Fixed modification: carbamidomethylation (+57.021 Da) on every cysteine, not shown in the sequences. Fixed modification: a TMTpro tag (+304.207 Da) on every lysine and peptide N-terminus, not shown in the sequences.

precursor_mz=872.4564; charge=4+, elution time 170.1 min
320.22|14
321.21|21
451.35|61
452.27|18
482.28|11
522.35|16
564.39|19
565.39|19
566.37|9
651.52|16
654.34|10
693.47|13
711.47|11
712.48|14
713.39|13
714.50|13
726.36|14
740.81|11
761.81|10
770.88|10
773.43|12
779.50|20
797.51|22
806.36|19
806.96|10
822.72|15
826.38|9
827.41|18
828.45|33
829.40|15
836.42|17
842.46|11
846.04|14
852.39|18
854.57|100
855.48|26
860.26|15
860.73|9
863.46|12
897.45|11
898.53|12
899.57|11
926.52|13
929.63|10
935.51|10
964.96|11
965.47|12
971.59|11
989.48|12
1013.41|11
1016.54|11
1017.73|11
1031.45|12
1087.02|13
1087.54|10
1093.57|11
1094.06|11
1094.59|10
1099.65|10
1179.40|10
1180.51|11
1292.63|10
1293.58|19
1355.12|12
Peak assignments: y1 +K 451.35, y2 +A 522.35, y3 +E 651.52, y4 +Q 779.50, y9++ 693.47, y14++ 971.59, b6 929.63, b8 +GI 1099.65, b18++ 1087.02, y1 M+1 452.27
Sequence: IAAQLQGIEADMLDQEAAFM[+15.9949]QIQEAK
Assignment confidence: 90%
Matched intensity: 19%
Bonds covered: 9 of 25
Organism: Homo sapiens
Residues whose order the peaks leave open: I1-Q6, G7-I8, E9-M12, L13-A17, F19-I22

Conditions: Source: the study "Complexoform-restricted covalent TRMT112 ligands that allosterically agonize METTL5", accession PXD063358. Sampled organism(s): Homo sapiens. The sample: strain: Ramos; material: cells; extract: streptavidin enrichment of probe-labelled proteins (protein-directed ABPP); method: TMT multiplex, MS3, Orbitrap; multiplexed conditions: DMSO or competitors FWG-1A, FWG-1B, FWG-2A, FWG-2B (50 µM, 3 h) followed by alkyne probes FWG-3A, FWG-3B, FWG-4A, FWG-4B (10 µM, 1 h); fraction: 07. Protein digestion was performed with trypsin. How were the ions fragmented? By CID. Low-resolution MS/MS; allow 0.5 m/z on fragment masses.